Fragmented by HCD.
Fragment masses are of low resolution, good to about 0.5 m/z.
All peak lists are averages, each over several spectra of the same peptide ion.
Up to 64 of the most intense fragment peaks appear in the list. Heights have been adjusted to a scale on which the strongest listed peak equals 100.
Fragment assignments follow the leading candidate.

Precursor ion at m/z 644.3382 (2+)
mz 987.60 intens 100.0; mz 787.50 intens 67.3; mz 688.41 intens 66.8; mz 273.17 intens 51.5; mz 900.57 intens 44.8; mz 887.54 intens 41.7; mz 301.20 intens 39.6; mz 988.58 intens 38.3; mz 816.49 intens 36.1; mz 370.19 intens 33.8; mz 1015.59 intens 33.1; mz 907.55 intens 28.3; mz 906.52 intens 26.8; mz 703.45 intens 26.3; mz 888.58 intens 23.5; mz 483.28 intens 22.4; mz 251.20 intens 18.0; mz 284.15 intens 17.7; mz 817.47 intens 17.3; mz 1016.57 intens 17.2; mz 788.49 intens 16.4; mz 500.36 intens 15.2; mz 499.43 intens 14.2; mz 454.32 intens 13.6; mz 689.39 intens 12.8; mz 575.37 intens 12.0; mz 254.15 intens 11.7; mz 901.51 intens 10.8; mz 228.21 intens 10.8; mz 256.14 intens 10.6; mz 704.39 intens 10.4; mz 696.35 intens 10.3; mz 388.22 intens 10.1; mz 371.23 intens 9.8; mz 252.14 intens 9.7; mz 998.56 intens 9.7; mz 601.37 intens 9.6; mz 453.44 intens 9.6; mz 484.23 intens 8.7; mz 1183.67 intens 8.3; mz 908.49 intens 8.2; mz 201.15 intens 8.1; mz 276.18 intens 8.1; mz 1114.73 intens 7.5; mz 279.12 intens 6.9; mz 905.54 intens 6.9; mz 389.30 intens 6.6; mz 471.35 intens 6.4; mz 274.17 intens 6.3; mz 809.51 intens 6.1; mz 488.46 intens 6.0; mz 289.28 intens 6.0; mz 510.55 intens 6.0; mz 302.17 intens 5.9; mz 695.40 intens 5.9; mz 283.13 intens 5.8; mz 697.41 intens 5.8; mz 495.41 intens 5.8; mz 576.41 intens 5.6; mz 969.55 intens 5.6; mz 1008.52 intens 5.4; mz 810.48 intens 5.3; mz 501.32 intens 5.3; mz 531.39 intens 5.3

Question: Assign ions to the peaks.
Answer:
m/z 273.17: a2
m/z 283.13: b2-H2O
m/z 284.15: b2-NH3
m/z 301.20: b2
m/z 370.19: b3-H2O
m/z 388.22: b3
m/z 483.28: b4-H2O or y4-NH3
m/z 500.36: y4
m/z 501.32: b4
m/z 601.37: y5
m/z 688.41: y6
m/z 689.39: y6 13C
m/z 787.50: y7
m/z 788.49: b7
m/z 900.57: y8
m/z 901.51: y8 13C
m/z 969.55: y9-H2O
m/z 987.60: y9
m/z 988.58: y9 13C
m/z 998.56: b9

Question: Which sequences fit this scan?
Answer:
1. NWSLVSTPLDR, near certain

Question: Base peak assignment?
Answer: m/z 987.60 is labelled y9, which refers to the last 9 residues (SLVSTPLDR), charge 1+.

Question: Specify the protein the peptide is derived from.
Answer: Putative beta-xylosidase (yagH, P77713), residues 47 to 57.